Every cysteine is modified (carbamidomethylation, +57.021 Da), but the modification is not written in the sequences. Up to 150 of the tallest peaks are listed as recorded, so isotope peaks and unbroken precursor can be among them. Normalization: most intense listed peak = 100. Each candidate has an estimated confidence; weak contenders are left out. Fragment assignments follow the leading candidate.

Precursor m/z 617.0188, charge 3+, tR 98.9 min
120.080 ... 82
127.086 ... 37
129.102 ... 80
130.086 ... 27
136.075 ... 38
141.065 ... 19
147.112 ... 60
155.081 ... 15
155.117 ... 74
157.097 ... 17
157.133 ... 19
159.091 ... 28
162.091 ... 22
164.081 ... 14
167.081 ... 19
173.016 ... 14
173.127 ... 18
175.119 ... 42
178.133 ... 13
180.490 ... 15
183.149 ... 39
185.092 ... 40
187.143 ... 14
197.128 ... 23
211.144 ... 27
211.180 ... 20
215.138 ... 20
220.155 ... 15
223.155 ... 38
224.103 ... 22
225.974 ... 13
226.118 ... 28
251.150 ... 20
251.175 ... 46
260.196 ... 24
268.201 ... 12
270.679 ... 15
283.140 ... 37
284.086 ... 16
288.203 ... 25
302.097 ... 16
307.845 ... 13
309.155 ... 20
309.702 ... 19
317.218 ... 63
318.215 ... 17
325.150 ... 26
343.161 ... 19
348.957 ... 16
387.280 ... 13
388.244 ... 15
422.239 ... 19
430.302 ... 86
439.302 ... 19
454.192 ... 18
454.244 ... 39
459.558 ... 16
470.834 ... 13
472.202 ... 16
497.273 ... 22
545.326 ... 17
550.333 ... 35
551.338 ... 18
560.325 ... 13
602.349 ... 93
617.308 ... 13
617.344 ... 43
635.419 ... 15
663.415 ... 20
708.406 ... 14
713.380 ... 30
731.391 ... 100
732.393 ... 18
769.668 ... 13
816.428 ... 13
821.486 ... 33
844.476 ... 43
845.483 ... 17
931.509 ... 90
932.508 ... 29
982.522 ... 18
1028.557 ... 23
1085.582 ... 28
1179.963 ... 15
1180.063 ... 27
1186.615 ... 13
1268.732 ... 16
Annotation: 147.11 [y_1], 260.20 [y_2], 317.22 [y_3], 430.30 [y_4], 545.33 [y_5], 602.35 [y_6], 731.39 [y_7], 844.48 [y_8], 931.51 [y_9], 1028.56 [y_10], 1085.58 [y_11], 268.20 [b_2], 550.33 [b_5], 663.42 [b_6], 821.49 [b_8], 129.10 [y_1-H2O], 130.09 [y_1-NH3], 713.38 [y_7-H2O], 251.18 [b_2-NH3], 635.42 [a_6], 283.14 [internal-GPQ], 284.09 [internal-EGD-H2O], 302.10 [internal-EGD], 343.16 [internal-TGPS], 497.27 [internal-PQITG], 551.34 [b_5+i], 732.39 [y_7+i], 845.48 [y_8+i], 932.51 [y_9+i]
Suggested sequence: [+26.0157]-LKGPQITGPSLEGDLGLK
Posterior probability: 0.80
Precursor neutral mass: 1848.035 Da

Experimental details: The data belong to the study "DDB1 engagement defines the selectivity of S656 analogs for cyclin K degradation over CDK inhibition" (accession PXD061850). The biological material was derived from Homo sapiens. The study characterises S656, a molecular glue degrader that drives CRL4-dependent degradation of cyclin K, found in a phenotypic screen of primary acute myeloid leukemia specimens. Whole-proteome mass spectrometry compared OCI-AML5 cells treated for 5 hours with 8 µM S656 or DMSO vehicle in biological triplicate. Recorded for this sample: strain: OCI-AML5; material: cells. The proteins had been digested by trypsin. Fragmentation: HCD; instrument: Q Exactive HF.